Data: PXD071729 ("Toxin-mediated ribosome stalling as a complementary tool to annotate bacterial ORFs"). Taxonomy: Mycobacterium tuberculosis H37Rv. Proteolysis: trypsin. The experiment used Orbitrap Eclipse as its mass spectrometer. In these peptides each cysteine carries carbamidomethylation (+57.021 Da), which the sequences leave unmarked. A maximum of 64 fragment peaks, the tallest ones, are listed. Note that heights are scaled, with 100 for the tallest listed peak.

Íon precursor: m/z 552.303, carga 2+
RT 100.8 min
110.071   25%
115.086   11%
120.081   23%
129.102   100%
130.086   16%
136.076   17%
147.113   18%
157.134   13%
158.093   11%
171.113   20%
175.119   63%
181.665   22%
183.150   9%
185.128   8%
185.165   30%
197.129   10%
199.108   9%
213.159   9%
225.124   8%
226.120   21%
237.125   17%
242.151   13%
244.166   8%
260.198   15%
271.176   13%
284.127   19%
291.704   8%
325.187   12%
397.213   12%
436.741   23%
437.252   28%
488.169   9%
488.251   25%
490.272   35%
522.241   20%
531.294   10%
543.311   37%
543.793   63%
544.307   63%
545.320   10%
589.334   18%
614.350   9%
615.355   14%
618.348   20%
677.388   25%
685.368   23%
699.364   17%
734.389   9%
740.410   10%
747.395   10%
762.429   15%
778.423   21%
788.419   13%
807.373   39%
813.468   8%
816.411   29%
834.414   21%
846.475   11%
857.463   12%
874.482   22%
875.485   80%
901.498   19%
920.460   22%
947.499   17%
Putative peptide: RISEGAAMIR
Probability: 99%
PTMs: none
Matched intensity: 22%
Cleavages seen: 8 of 9
Observed mass: 1102.591 Da
Marked peaks: y1 (175.119); prec-NH3++ (543.793); y4 (490.272); b8 (816.411); b7 (685.368); y8 (834.414); y6 (618.348); y9 (947.499); y2-NH3 (271.176); y1-NH3 (158.093); y7 (747.395)